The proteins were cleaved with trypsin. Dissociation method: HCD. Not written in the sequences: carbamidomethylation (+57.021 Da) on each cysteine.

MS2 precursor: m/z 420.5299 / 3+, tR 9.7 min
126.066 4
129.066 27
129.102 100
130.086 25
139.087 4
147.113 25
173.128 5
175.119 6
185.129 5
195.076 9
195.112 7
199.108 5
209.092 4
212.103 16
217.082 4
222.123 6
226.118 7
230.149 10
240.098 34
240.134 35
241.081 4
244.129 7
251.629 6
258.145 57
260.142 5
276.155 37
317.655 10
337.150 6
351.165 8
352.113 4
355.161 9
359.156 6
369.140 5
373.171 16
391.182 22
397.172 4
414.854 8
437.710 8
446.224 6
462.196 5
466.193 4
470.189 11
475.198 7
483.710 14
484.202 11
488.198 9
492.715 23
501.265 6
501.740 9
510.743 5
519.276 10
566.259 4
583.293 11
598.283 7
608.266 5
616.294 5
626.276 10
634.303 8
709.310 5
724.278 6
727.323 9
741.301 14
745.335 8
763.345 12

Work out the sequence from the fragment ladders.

In neutral form, the 3+ precursor at m/z 420.5299 has a mass of 1258.568 Da.

y series read C-terminus first; origin at water plus a proton (19.018):
y1 147.113: +128.095 = K
y2 276.155: +129.042 = E
y3 391.182: +115.027 = D
y4 519.276: +128.094 = K
y5 634.303: +115.027 = D
y6 763.345: +129.042 = E
The last y ion falls 496.23 short of MH+, which corresponds to an unresolved gap

Reading from the N-terminal end, the b series starts at a proton (1.007):
b? 240.098: +239.091 = an unresolved gap
b? 369.140: +129.042 = E
b? 626.276: +257.136 = a gap that could be A + W, or E + K, or R + T
b? 741.301: +115.025 = D

From b 369.140, y 763.345 and the neutral mass: 128.10 = K

Partial sequence: <gap 239.091>EKEDKDEK.

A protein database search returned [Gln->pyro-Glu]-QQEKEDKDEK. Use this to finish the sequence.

- [Gln->pyro-Glu]-QQ: calculated 239.091, observed 239.091
Its calculated mass is 1258.568 Da, and the precursor gives 1258.568.

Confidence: firm, 99%
Ions assigned: 129.10 -> y(1)-H2O | 258.15 -> y(2)-H2O | 276.16 -> y(2) | 240.10 -> b(2) | 130.09 -> y(1)-NH3 | 147.11 -> y(1) | 492.72 -> b(8)^2 | 391.18 -> y(3) | 212.10 -> a(2) | 373.17 -> y(3)-H2O | 483.71 -> b(8)-H2O^2 | 741.30 -> b(6) | 763.35 -> y(6) | 484.20 -> b(8)-NH3^2 | 626.28 -> b(5) | 317.66 -> y(5)^2 | 519.28 -> y(4) | 488.20 -> int EDKD | 501.74 -> y(8)-H2O^2 | 437.71 -> y(7)-NH3^2 | 745.34 -> y(6)-H2O | 634.30 -> y(5) | 414.85 -> p-NH3^3 | 244.13 -> int DK | 598.28 -> a(5) | 724.28 -> b(6)-NH3 | 251.63 -> y(4)-NH3^2 | 501.27 -> y(4)-H2O | 446.22 -> y(7)^2 | 359.16 -> int DKD | 510.74 -> y(8)^2 | 369.14 -> b(3) | 260.14 -> y(4)^2 | 616.29 -> y(5)-H2O | 608.27 -> b(5)-H2O | 566.26 -> y(9)-NH3^2 | 352.11 -> b(3)-NH3